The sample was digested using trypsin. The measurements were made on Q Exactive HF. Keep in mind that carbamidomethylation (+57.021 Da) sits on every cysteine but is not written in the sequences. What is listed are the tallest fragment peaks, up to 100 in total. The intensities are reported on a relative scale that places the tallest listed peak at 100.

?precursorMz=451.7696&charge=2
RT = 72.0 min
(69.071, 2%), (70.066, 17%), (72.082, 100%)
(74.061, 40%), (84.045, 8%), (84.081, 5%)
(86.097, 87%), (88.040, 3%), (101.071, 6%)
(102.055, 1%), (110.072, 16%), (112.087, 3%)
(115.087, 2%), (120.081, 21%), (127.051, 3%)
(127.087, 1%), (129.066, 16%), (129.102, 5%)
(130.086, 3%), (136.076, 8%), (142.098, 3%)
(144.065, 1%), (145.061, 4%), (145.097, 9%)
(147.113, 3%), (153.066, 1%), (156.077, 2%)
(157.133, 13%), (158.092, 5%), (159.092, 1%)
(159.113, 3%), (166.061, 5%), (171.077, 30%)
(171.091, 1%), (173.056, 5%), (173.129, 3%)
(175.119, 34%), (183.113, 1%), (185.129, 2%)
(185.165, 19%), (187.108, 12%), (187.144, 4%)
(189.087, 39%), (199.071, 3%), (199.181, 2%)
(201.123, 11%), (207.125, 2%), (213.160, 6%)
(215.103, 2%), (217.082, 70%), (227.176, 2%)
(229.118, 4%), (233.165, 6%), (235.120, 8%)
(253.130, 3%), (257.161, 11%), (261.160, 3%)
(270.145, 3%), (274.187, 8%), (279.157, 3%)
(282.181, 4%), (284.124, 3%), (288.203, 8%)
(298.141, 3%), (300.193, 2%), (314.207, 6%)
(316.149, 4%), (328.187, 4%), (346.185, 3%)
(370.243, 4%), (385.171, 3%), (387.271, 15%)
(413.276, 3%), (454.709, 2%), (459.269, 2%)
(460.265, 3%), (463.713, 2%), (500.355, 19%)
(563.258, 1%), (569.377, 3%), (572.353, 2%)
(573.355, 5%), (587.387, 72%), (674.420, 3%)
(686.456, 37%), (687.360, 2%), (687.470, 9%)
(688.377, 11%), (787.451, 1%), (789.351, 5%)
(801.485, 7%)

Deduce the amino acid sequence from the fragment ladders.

The precursor has m/z 451.7696 and charge 2+, which gives a neutral mass of 901.525 Da.

We read the y series from the C-terminus, starting from water plus a proton (19.018):
y1 175.119: +156.101 = R
y2 274.187: +99.068 = V
y3 387.271: +113.084 = L/I
y4 500.355: +113.084 = L/I
y5 587.387: +87.032 = S
y6 686.456: +99.069 = V
y7 801.485: +115.029 = D
Taking the last y ion from MH+ leaves 101.05 = T

b ions: N-terminus first, starting mass one proton (1.007):
b2 217.082: +216.075 = tentatively D + T, or E + S, order unknown
b3 316.149: +99.067 = V

Match: TDVSLIVR, calculated mass 901.523 Da. These steps cannot tell L from I.

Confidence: 0.99
Peak labels: 175.119: y1, 274.187: y2, 387.271: y3, 500.355: y4, 587.387: y5, 686.456: y6, 801.485: y7, 217.082: b2, 316.149: b3, 158.092: y1-NH3, 257.161: y2-NH3, 370.243: y3-NH3, 569.377: y5-H2O, 199.071: b2-H2O, 298.141: b3-H2O, 385.171: b4-H2O, 74.061: a1, 189.087: a2, 159.113: internal VS-CO, 173.129: internal SL-CO, 183.113: internal SL-H2O, 187.108: internal VS, 199.181: internal LI-CO, 201.123: internal SL, 215.103: internal DV, 227.176: internal LI, 282.181: internal VSL-H2O, 300.193: internal VSL, 314.207: internal SLI, 413.276: internal VSLI, 72.082: imm V, 86.097: imm L/I, 88.040: imm D, 112.087: imm R-NH3
Likely co-fragmented peptide: IVDLIGNR [z=2] - 213.160: b2, 328.187: b3, 346.185: y3, 459.269: y4, 572.353: y5